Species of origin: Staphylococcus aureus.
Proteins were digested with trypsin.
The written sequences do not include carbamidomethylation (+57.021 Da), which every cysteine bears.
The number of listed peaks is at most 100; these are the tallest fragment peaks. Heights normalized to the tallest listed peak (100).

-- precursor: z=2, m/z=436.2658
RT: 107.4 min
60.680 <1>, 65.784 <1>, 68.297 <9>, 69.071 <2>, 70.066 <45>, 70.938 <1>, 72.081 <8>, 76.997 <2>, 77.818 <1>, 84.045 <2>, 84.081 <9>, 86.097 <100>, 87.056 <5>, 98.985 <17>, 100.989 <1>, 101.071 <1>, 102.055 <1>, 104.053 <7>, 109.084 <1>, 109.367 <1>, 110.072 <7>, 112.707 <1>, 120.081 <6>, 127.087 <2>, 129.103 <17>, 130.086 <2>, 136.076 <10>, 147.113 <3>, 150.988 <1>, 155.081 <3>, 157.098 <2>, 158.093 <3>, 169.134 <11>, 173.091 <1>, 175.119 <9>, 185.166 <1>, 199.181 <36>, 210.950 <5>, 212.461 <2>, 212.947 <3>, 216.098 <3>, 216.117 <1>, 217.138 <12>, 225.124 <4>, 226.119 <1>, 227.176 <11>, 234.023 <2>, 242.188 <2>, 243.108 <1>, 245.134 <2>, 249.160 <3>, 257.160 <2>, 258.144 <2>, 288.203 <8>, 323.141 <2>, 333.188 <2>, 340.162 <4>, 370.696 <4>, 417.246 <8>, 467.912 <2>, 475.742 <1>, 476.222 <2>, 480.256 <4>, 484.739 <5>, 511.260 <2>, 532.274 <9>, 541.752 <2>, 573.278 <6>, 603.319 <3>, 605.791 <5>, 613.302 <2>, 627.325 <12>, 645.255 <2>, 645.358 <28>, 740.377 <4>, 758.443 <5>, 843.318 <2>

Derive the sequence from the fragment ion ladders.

A precursor at m/z 436.2658 with charge 2+ means a neutral mass of 870.517 Da.

The y ladder begins at 19.018 (water plus a proton) and is read from the C-terminus:
y1 175.119: +156.101 = R
y2 288.203: +113.084 = L/I
y3 417.246: +129.043 = E
y4 532.274: +115.028 = D
y5 645.358: +113.084 = L/I
y6 758.443: +113.085 = L/I
Step from the final y ion to the whole peptide (MH+): 113.08 = L/I

matched_peptide = LLLDELR; calculated_mass = 870.517 Da. The steps do not tell L from I, so the letters chosen there are not shown by the ladders.

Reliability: 95%
Marked peaks: 175.119 -> y1, 288.203 -> y2, 417.246 -> y3, 532.274 -> y4, 645.358 -> y5, 758.443 -> y6, 227.176 -> b2, 158.093 -> y1-NH3, 199.181 -> a2, 84.045 -> imm E-H2O, 86.097 -> imm L/I, 102.055 -> imm E